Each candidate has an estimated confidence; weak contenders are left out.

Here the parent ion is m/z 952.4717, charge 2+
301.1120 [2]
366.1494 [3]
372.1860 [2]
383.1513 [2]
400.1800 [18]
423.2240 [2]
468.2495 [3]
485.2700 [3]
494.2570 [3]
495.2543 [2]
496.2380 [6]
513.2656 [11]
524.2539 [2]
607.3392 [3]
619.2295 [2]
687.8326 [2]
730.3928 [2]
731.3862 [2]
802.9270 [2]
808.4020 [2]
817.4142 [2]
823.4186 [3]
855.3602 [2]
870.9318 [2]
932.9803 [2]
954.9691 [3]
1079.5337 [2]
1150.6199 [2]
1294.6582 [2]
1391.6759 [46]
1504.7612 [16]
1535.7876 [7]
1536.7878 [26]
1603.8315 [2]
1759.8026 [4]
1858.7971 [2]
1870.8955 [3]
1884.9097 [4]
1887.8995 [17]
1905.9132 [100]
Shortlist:
1) NGEVLPNTQQTDLAFEK (99%)
PTMs: none; Calculated mass: 1902.9323 Da; Share of listed intensity explained: 39%; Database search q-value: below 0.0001; Measured neutral mass: 1902.929 Da
Identified fragments:
b3 301.1120
a4 372.1860
b4-NH3 383.1513
b4 400.1800
y3 423.2240
a5 485.2700
y4 494.2570
b5-H2O 495.2543
b5-NH3 496.2380
b5 513.2656
y5 607.3392
y12-NH3++ 687.8326
y7 823.4186
y9 1079.5337
y12 1391.6759
y13 1504.7612
y14 1603.8315

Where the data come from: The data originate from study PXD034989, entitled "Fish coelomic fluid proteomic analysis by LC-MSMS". Proteins were subjected to digestion with trypsin. MS/MS acquired on timsTOF Pro.